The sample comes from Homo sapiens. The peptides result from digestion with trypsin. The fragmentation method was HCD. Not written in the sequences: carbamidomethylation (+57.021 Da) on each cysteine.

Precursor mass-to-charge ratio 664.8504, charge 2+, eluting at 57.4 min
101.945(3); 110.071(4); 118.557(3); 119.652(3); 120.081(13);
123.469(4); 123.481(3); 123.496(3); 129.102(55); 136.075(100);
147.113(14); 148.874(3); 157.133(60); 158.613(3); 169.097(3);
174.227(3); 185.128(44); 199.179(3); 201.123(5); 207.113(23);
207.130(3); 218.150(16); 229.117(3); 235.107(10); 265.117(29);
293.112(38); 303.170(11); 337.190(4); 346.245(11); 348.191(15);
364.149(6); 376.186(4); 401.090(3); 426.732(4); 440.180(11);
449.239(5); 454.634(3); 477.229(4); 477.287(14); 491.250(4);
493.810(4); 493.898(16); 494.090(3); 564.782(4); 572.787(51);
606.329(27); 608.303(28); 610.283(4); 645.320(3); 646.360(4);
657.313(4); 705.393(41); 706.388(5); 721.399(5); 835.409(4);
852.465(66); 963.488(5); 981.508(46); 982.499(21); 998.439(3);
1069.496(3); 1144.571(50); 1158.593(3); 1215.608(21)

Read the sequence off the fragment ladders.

The precursor appears at m/z 664.8504 with charge 2+; its neutral mass is 1327.686 Da.

With water plus a proton (19.018) as the starting point, the y ladder from the C-terminus reads:
y1 147.113: +128.095 = K
y2 218.150: +71.037 = A
y3 346.245: +128.095 = K
y4 477.287: +131.042 = M
y5 606.329: +129.042 = E
y6 705.393: +99.064 = V
y7 852.465: +147.072 = F
y8 981.508: +129.043 = E
y9 1144.571: +163.063 = Y
y10 1215.608: +71.037 = A
MH+ - last y ion: 113.09 = L/I

b ladder as read from the N-terminus, with a proton (1.007) as the base:
b2 185.128: +184.121 = a gap, perhaps A + L/I
b3 348.191: +163.063 = Y
b4 477.229: +129.038 = E

The peptide matched here is IAYEFVEMKAK; its mass is calculated as 1327.685 Da. The masses do not tell L from I, so that choice is not read from the ladders.

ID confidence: 0.99
Interpreted peaks:
mz,ion
120.081,imm. F
129.102,y(1)-18
136.075,imm. Y
147.113,y(1)
157.133,a(2)
185.128,b(2)
201.123,y(2)-17
207.113,int AY-28
218.150,y(2)
229.117,int VE
235.107,int AY
265.117,int YE-28
293.112,int YE
346.245,y(3)
348.191,b(3)
364.149,int AYE
376.186,int EFV
426.732,y(7)^2
440.180,int YEF
449.239,a(4)
477.229,b(4)
477.287,y(4)
491.250,y(8)^2
572.787,y(9)^2
606.329,y(5)
608.303,y(10)^2
705.393,y(6)
852.465,y(7)
963.488,y(8)-18
981.508,y(8)
1144.571,y(9)
1215.608,y(10)